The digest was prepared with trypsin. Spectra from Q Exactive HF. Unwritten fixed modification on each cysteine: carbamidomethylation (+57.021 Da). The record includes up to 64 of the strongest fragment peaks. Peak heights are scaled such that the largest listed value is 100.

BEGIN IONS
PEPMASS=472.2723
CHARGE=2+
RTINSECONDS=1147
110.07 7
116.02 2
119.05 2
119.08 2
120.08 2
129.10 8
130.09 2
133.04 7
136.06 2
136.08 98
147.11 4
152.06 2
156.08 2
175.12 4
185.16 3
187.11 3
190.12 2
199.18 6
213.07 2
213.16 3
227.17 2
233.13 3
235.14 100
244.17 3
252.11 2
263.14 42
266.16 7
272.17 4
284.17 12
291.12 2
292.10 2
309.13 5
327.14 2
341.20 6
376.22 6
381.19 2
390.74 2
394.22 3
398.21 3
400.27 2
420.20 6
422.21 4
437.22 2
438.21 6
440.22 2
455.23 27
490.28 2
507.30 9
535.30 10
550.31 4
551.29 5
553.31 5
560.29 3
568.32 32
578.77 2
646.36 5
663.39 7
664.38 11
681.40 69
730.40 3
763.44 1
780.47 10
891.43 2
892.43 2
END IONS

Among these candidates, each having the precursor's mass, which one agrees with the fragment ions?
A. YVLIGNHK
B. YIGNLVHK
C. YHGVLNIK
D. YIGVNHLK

The answer is A. In terms of matched b and y ions, the counts are 11 for A, 4 for B, 4 for C and 3 for D.

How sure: 0.99
Assignments: 110.07 H immonium | 129.10 y1-H2O | 130.09 y1-NH3 | 136.08 Y immonium | 147.11 y1 | 185.16 VL-CO internal | 199.18 LI-CO internal | 213.16 VL internal | 227.17 LI internal | 235.14 a2 | 252.11 NH internal | 263.14 b2 | 266.16 y2-H2O | 284.17 y2 | 309.13 GNH internal | 341.20 y6++ | 376.22 b3 | 381.19 y3-NH3 | 390.74 y7++ | 398.21 y3 | 422.21 IGNH internal | 437.22 y4-H2O | 438.21 y4-NH3 | 455.23 y4 | 551.29 y5-NH3 | 568.32 y5 | 664.38 y6-NH3 | 681.40 y6 | 763.44 y7-NH3 | 780.47 y7